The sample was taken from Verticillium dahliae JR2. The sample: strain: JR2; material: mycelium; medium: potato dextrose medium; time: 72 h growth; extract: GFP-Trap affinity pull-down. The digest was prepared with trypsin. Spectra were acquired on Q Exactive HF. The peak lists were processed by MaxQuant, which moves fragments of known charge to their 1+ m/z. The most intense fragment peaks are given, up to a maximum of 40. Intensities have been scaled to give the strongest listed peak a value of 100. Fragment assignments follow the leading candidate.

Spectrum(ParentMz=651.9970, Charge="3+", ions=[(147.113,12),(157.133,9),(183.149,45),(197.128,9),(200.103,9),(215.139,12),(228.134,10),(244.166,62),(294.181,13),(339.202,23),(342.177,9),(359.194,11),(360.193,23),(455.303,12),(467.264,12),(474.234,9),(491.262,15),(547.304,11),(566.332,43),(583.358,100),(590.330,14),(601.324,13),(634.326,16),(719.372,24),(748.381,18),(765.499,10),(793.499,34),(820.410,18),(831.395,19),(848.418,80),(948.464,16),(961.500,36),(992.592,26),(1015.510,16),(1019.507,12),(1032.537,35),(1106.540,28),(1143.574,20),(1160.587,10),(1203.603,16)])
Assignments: {"y1": 147.113, "y2": 244.166, "y5": 601.324, "b3": 359.194}
ID: TKEIAQFSEATFLEDPK
Reliability: 90%
Lower-ranked matches: none in contention
Mods: none
Elemental formula: C88H136N20O30
Monoisotopic mass: 1952.9731 Da
Share of listed intensity explained: 11%
Backbone bonds with an ion: 4 of 16
Precursor neutral mass: 1952.969 Da
Stretches of unproven order: T1-E3, I4-F12, L13-D15